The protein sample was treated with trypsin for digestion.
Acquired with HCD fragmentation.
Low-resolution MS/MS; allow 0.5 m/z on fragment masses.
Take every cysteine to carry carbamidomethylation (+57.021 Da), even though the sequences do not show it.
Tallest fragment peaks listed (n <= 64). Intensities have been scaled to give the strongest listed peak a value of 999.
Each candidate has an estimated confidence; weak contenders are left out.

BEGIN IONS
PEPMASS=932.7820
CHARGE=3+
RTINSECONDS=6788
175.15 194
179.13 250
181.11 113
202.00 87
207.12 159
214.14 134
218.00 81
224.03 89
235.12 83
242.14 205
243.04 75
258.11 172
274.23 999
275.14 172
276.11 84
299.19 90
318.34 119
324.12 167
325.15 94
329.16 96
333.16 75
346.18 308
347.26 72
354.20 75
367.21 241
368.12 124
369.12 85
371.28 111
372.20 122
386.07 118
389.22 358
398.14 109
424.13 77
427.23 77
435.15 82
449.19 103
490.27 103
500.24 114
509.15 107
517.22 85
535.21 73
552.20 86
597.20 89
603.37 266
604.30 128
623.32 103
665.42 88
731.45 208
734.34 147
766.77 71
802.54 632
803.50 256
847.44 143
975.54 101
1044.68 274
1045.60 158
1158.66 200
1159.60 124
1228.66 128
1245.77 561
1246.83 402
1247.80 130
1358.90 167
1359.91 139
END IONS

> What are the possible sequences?
[+43.0058]-YCGQLQM[+15.9949]IQEQISNLEAQITDVR (90%)

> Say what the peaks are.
[(175.15, "y1"), (179.13, "a1"), (207.12, "b1"), (274.23, "y2"), (333.16, "b5(2+)"), (367.21, "b2"), (371.28, "y3-H2O"), (372.20, "y3-NH3"), (389.22, "y3"), (424.13, "b3"), (490.27, "y4"), (535.21, "b4-NH3"), (552.20, "b4"), (603.37, "y5"), (604.30, "y5 13C"), (623.32, "y11(2+)"), (665.42, "b5"), (731.45, "y6"), (802.54, "y7"), (803.50, "y7 13C"), (1044.68, "y9"), (1045.60, "y9 13C"), (1158.66, "y10"), (1159.60, "y10 13C"), (1228.66, "y11-NH3"), (1245.77, "y11"), (1246.83, "y11 13C"), (1358.90, "y12"), (1359.91, "y12 13C")]

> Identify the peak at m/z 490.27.
m/z 490.27 is assigned as y4, that is, the last 4 residues (TDVR), charge 1+.

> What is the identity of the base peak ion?
m/z 274.23 is due to y2, that is, the last 2 residues (VR), charge 1+.

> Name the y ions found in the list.
y1, y2, y3, y4, y5, y6, y7, y9, y10, y11 and y12.